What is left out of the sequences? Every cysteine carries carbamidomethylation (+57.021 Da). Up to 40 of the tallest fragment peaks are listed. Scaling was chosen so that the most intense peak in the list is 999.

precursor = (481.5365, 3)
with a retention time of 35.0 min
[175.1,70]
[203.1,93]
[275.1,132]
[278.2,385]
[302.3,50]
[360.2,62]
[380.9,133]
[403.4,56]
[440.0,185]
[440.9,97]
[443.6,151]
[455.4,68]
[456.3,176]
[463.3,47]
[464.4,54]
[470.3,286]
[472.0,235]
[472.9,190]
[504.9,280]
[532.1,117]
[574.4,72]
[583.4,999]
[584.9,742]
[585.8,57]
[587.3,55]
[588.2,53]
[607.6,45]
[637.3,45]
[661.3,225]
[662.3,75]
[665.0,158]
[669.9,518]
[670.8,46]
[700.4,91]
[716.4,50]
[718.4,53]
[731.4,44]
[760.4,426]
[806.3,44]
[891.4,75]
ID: NCCGASRPFDMK
Assignment confidence: almost certain
PTMs: only the fixed ones
Formula: C57H91N19O19S3
Theoretical neutral mass: 1441.5901 Da
Precursor mass error: -1.7 ppm
Explained intensity: 42%
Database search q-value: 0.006
Neutral mass: 1441.588 Da
What each peak is:
[175.1,70] <?>
[203.1,93] <?>
[275.1,132] <b2+>
[278.2,385] <y2+>
[302.3,50] <?>
[360.2,62] <?>
[380.9,133] <?>
[403.4,56] <?>
[440.0,185] <?>
[440.9,97] <?>
[443.6,151] <?>
[455.4,68] <?>
[456.3,176] <?>
[463.3,47] <?>
[464.4,54] <?>
[470.3,286] <?>
[472.0,235] <?>
[472.9,190] <?>
[504.9,280] <y9++>
[532.1,117] <?>
[574.4,72] <b10-H2O++>
[583.4,999] <b10++>
[584.9,742] <y10++>
[585.8,57] <?>
[587.3,55] <?>
[588.2,53] <?>
[607.6,45] <?>
[637.3,45] <y5+>
[661.3,225] <?>
[662.3,75] <?>
[665.0,158] <y11++>
[669.9,518] <?>
[670.8,46] <?>
[700.4,91] <?>
[716.4,50] <?>
[718.4,53] <?>
[731.4,44] <?>
[760.4,426] <?>
[806.3,44] <b7+>
[891.4,75] <?>

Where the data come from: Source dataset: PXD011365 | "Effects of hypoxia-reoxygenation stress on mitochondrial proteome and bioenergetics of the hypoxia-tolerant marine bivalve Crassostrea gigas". The specimen is from Magallana gigas. Sample details: material: gill mitochondria; extract: phosphoprotein-enriched mitochondrial proteins. Digest: trypsin. Fragmentation method: CID. Low-resolution MS/MS; allow 0.5 m/z on fragment masses.